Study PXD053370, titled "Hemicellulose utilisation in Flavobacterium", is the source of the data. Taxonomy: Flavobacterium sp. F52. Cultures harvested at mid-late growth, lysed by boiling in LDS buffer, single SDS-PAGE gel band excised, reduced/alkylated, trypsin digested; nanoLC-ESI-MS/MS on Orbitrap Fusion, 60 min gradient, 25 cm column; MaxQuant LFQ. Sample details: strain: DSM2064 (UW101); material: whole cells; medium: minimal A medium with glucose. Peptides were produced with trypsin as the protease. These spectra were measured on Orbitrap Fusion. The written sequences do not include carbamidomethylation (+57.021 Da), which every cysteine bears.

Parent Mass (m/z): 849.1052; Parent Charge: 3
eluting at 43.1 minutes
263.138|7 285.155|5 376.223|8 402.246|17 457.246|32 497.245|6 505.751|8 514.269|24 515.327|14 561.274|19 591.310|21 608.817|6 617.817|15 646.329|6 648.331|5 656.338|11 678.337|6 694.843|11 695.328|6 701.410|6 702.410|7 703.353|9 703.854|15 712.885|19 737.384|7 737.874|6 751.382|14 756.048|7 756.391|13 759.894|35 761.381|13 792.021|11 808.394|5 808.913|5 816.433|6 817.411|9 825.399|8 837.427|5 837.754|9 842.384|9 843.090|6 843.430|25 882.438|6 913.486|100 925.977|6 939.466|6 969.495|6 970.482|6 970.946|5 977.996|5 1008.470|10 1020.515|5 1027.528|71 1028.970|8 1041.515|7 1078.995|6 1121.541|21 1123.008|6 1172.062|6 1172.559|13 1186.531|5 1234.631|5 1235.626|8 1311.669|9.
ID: YVINTSTN[Deamidated]NIIGNINPDWIGGIR 0.50 / YVINTSTNN[Deamidated]IIGNINPDWIGGIR 0.45
Positional isomers that this scan does not fully resolve.
Protein match: TonB-linked outer membrane protein, SusC/RagA family (SAMN02927916_3564, A0ABY0M307)
Fragment matches under the best match:
263.138|7(b2) 285.155|5(internal IGN) 376.223|8(b3) 402.246|17(y4) 457.246|32(y8++) 497.245|6(?) 505.751|8(y9-NH3++) 514.269|24(y9++) 515.327|14(y5) 561.274|19(?) 591.310|21(b5) 608.817|6(?) 617.817|15(?) 646.329|6(?) 648.331|5(?) 656.338|11(y12++) 678.337|6(b6) 694.843|11(?) 695.328|6(?) 701.410|6(y6) 702.410|7(?) 703.353|9(?) 703.854|15(?) 712.885|19(y13++) 737.384|7(?) 737.874|6(?) 751.382|14(?) 756.048|7(?) 756.391|13(?) 759.894|35(?) 761.381|13(b7-H2O) 792.021|11(?) 808.394|5(?) 808.913|5(?) 816.433|6(y7) 817.411|9(?) 825.399|8(?) 837.427|5(?) 837.754|9(?) 842.384|9(?) 843.090|6(precursor-H2O+++) 843.430|25(precursor-NH3+++) 882.438|6(?) 913.486|100(y8) 925.977|6(y17-NH3++) 939.466|6(?) 969.495|6(y18-NH3++) 970.482|6(?) 970.946|5(?) 977.996|5(y18++) 1008.470|10(b9) 1020.515|5(?) 1027.528|71(y9) 1028.970|8(?) 1041.515|7(?) 1078.995|6(?) 1121.541|21(b10) 1123.008|6(?) 1172.062|6(?) 1172.559|13(?) 1186.531|5(?) 1234.631|5(b11) 1235.626|8(?) 1311.669|9(y12).